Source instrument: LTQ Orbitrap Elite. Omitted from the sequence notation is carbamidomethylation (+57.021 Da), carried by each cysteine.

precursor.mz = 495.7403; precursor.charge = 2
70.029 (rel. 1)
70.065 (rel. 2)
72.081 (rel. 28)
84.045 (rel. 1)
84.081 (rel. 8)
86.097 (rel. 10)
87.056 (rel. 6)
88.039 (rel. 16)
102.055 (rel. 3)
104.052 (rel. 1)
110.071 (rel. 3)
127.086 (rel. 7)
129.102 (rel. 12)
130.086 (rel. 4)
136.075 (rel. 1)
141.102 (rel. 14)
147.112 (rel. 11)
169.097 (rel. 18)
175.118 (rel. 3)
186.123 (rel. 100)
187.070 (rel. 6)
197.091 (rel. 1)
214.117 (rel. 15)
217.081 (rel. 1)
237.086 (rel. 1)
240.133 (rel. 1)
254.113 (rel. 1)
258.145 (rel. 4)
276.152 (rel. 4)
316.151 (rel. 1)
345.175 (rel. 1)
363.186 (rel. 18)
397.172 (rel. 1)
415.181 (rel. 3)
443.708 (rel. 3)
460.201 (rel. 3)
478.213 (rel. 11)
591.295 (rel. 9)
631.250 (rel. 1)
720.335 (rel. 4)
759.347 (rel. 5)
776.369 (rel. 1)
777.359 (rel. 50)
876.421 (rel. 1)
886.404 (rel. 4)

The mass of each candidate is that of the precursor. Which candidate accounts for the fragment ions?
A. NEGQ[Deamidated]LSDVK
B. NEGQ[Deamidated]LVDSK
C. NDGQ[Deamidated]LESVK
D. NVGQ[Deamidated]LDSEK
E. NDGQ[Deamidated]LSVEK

Final answer: D, NVGQ[Deamidated]LDSEK. b and y ion matches: 2 for A, 2 for B, 2 for C, 9 for D and 3 for E.

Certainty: confident
Interpreted peaks: imm. V (72.081), imm. E-H2O (84.045), imm. K-NH3 (84.081), imm. L/I (86.097), a1 (87.056), imm. D (88.039), imm. E (102.055), y1-H2O (129.102), y1-NH3 (130.086), y1 (147.112), a2 (186.123), int(GQ[Deamidated]) (187.070), b2-NH3 (197.091), b2 (214.117), int(SE) (217.081), b3-NH3 (254.113), y2-H2O (258.145), y2 (276.152), int(LDS) (316.151), y3-H2O (345.175), y3 (363.186), int(GQ[Deamidated]LD) (415.181), y4-H2O (460.201), y4 (478.213), y5 (591.295), y6 (720.335), y7-H2O (759.347), y7 (777.359), y8 (876.421)